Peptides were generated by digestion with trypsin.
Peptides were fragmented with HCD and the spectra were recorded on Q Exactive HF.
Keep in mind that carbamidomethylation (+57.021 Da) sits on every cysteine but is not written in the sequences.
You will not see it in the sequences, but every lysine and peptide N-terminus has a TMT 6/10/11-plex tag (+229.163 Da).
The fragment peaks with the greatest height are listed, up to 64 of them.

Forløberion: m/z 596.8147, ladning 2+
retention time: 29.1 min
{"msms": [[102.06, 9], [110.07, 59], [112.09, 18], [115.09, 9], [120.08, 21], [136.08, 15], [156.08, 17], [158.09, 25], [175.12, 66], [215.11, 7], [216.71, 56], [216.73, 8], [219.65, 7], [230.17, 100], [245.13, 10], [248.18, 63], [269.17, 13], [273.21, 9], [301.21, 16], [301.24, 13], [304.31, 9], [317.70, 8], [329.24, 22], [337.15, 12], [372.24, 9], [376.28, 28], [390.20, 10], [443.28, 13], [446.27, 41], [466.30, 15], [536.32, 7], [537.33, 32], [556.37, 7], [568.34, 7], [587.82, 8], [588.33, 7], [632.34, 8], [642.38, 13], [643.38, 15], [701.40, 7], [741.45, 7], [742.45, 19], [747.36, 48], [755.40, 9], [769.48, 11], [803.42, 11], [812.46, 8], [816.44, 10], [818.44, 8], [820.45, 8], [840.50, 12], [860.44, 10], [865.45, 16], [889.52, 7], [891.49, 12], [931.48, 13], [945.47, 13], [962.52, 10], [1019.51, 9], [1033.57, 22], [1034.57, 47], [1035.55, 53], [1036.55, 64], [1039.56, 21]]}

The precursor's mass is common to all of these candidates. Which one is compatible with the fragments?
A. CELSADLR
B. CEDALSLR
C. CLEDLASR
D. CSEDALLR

(C)
The b and y ions that match come to 4 for A, 3 for B, 7 for C and 3 for D.

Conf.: secure
Matched peaks:
| m/z | ion |
|---|---|
| 102.06 | E immonium |
| 112.09 | R-NH3 immonium |
| 158.09 | y(1)-NH3 |
| 175.12 | y(1) |
| 230.17 | tag ion |
| 245.13 | y(2)-NH3 |
| 390.20 | b(1) |
| 446.27 | y(4) |
| 587.82 | precursor-H2O²⁺ |
| 747.36 | b(4) |
| 803.42 | y(7) |
| 860.44 | b(5) |
| 931.48 | b(6) |